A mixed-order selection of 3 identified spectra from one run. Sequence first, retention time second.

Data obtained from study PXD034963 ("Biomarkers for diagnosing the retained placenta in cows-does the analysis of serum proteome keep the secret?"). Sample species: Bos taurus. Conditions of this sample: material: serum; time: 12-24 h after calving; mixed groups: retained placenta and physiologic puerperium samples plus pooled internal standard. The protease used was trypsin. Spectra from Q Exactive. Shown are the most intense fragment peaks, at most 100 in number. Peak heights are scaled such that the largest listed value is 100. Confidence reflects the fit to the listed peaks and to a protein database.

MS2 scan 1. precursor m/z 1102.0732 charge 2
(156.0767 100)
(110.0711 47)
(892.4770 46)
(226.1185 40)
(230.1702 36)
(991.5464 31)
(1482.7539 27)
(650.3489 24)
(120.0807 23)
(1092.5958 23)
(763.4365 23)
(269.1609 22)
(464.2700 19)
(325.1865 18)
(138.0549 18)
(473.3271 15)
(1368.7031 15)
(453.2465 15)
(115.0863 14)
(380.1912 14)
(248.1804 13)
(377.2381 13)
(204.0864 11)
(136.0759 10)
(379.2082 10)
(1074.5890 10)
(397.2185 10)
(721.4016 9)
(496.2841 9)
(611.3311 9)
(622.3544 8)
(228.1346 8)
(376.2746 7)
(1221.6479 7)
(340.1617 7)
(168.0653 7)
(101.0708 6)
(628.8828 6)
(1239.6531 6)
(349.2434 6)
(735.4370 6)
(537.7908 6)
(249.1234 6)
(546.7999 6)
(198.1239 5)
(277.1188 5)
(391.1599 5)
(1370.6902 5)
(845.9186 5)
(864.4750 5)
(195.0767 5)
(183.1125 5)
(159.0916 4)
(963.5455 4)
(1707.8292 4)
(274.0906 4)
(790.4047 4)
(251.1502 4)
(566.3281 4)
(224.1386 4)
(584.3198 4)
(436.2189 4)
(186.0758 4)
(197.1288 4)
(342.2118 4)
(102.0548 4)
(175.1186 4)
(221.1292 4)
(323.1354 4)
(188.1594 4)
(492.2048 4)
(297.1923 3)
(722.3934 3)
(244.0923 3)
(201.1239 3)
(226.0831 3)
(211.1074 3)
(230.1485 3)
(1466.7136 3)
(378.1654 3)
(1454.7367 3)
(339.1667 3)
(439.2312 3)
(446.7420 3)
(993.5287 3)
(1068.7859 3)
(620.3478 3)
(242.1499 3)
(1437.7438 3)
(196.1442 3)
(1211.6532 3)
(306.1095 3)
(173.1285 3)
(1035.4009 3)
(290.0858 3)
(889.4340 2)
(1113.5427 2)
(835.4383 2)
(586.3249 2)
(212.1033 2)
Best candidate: (tmt)-FSWIEVTFENPQVQIH
Posterior probability: 99%
Peak assignments: 101.0708 = Q immonium, 102.0548 = E immonium, 110.0711 = H immonium, 120.0807 = F immonium, 156.0767 = y1, 159.0916 = W immonium, 173.1285 = int(VT-28), 183.1125 = int(VT-18), 198.1239 = int(PQ-28), 201.1239 = int(VT), 212.1033 = int(NP), 221.1292 = int(TF-28), 226.0831 = int(EN-18), 226.1185 = int(PQ), 228.1346 = int(QV), 230.1702 = tag ion, 242.1499 = int(QI), 244.0923 = int(EN), 249.1234 = int(TF), 251.1502 = y2-18, 269.1609 = y2, 277.1188 = int(FE), 325.1865 = int(PQV), 340.1617 = int(NPQ), 349.2434 = a1, 377.2381 = b1, 378.1654 = int(TFE), 379.2082 = y3-18, 380.1912 = y3-17, 391.1599 = int(FEN), 397.2185 = y3, 439.2312 = int(NPQV), 453.2465 = int(PQVQ), 464.2700 = b2, 492.2048 = int(TFEN), 496.2841 = y4, 566.3281 = int(PQVQI), 622.3544 = a3, 650.3489 = b3, 721.4016 = y6, 735.4370 = a4, 763.4365 = b4, 835.4383 = y7, 892.4770 = b5, 963.5455 = a6, 991.5464 = b6, 1074.5890 = b7-18, 1092.5958 = b7, 1221.6479 = b8-18, 1239.6531 = b8, 1368.7031 = b9, 1482.7539 = b10
RT: 105.2 min

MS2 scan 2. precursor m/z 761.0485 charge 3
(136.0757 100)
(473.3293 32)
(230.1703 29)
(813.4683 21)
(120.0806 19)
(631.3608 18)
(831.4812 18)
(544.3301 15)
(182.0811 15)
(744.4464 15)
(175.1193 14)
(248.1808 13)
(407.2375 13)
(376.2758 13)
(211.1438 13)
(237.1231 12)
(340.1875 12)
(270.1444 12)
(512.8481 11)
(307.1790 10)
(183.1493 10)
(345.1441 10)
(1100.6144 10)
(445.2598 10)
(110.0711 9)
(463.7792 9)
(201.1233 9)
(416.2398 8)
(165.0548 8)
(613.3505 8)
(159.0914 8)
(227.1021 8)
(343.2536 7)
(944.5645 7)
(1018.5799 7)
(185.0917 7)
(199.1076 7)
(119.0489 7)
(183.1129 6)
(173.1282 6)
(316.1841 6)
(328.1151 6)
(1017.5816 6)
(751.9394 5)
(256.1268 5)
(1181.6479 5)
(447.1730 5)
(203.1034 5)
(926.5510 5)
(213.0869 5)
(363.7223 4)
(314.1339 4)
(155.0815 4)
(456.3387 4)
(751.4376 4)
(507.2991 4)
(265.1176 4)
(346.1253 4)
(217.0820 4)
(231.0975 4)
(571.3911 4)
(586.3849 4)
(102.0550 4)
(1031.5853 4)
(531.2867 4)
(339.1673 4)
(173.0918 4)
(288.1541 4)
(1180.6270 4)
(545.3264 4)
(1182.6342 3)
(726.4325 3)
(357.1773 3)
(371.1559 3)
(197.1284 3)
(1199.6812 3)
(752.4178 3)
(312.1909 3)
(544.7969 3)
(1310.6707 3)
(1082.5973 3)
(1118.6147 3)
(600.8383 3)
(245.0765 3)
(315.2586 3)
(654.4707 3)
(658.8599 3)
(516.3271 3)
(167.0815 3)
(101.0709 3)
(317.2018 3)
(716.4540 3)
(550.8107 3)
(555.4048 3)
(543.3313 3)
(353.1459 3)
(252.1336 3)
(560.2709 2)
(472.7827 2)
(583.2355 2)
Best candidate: (tmt)-SQVSLSLSSVTTEDTATYY
Posterior probability: 99%
Peak assignments: 101.0709 = Q immonium, 102.0550 = E immonium, 136.0757 = Y immonium, 182.0811 = y1, 230.1703 = tag ion, 270.1444 = int(SLS-18), 288.1541 = int(SLS), 317.2018 = b1, 328.1151 = int(TED-18), 345.1441 = y2, 346.1253 = int(TED), 445.2598 = b2, 447.1730 = int(TTED), 516.3271 = a3, 544.3301 = b3, 613.3505 = b4-18, 631.3608 = b4, 716.4540 = a5, 726.4325 = b5-18, 744.4464 = b5, 813.4683 = b6-18, 831.4812 = b6, 926.5510 = b7-18, 944.5645 = b7, 1031.5853 = b8, 1100.6144 = b9-18, 1118.6147 = b9, 1199.6812 = b10-18
RT: 93.6 min

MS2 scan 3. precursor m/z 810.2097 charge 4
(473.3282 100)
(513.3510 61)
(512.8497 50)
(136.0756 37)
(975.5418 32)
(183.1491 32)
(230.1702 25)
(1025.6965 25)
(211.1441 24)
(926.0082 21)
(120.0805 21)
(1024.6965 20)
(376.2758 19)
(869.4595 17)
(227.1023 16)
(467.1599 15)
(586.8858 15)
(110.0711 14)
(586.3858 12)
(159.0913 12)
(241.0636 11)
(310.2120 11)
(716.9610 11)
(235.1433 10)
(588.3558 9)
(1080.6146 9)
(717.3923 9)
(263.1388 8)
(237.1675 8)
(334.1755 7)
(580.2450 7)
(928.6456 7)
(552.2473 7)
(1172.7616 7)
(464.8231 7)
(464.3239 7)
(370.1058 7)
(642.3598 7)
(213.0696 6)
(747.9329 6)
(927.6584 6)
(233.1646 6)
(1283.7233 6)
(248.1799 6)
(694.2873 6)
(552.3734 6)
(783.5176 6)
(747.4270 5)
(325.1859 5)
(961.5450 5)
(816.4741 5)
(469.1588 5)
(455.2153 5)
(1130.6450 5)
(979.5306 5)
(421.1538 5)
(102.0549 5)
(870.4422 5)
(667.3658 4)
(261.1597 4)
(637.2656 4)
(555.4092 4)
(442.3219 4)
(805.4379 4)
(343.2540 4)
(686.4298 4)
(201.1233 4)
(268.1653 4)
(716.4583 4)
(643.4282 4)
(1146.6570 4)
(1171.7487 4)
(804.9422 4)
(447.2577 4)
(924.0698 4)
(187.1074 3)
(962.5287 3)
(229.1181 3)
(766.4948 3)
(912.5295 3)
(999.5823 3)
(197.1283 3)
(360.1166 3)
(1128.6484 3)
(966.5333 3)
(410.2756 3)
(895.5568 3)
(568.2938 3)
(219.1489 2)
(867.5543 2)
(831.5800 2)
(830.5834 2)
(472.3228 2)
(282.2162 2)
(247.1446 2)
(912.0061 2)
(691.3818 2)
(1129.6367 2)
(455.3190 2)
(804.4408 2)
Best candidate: (tmt)-IVLLDESFHPLN(deam)ELVPLVYVEDPK(tmt)
Posterior probability: 90%
Peak assignments: 102.0549 = E immonium, 110.0711 = H immonium, 120.0805 = F immonium, 136.0756 = Y immonium, 230.1702 = tag ion, 237.1675 = y2^2+, 310.2120 = int(LVP), 343.2540 = b1, 376.2758 = y1, 442.3219 = b2, 455.2153 = int(PLN(deam)E), 455.3190 = y2-18, 473.3282 = y2, 555.4092 = b3, 568.2938 = int(PLN(deam)EL), 588.3558 = y3, 642.3598 = b9^2+, 667.3658 = int(PLN(deam)ELV), 717.3923 = y4, 747.4270 = b11^2+, 747.9329 = b11^2+ isotope, 783.5176 = b5, 804.9422 = b12^2+, 805.4379 = b12^2+ isotope, 816.4741 = y5, 869.4595 = b13^2+, 926.0082 = b14^2+, 966.5333 = b15-18^2+, 975.5418 = b15^2+, 979.5306 = y6, 999.5823 = b7, 1080.6146 = b17^2+, 1128.6484 = b8-18, 1146.6570 = b8, 1283.7233 = b9
RT: 109.8 min